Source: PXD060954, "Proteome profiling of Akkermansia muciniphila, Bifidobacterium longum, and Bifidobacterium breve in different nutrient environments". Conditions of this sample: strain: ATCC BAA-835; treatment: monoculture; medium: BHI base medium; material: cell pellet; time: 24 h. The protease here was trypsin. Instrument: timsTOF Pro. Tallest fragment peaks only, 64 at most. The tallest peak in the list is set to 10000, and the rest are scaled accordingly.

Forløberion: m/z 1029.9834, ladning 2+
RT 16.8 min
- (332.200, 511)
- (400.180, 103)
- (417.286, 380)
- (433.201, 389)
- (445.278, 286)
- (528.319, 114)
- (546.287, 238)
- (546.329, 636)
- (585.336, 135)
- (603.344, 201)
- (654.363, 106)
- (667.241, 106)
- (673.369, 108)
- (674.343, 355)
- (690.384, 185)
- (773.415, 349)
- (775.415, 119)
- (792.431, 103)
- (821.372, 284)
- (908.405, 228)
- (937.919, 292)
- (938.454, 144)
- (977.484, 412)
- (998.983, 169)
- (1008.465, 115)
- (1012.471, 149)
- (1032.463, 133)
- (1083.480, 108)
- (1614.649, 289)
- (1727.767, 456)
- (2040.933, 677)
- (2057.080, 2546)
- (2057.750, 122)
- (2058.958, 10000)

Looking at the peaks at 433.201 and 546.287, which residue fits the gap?
The separation is 113.086, consistent with leucine or isoleucine (L/I) at residue mass 113.084.

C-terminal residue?
Arginine, symbol R.

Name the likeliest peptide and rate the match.
LAFITGSTGESSSM[Oxidation]QLEER (prob. 99%)

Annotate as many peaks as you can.
y3 (433.201), y4 (546.287), y5 (674.343), y6 (821.372), y7 (908.405), y16 (1727.767), y17^2 (937.919), b3 (332.200), b4 (445.278), b5 (546.329), b6 (603.344), b7 (690.384), b10 (977.484), b5-18 (528.319), b6-18 (585.336), b8-18 (773.415), a4 (417.286), parent (2058.958)

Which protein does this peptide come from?
Dihydrodipicolinate synthetase (Amuc_1946, B2UNP3), residues 43 to 61.

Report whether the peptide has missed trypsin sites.
There are none.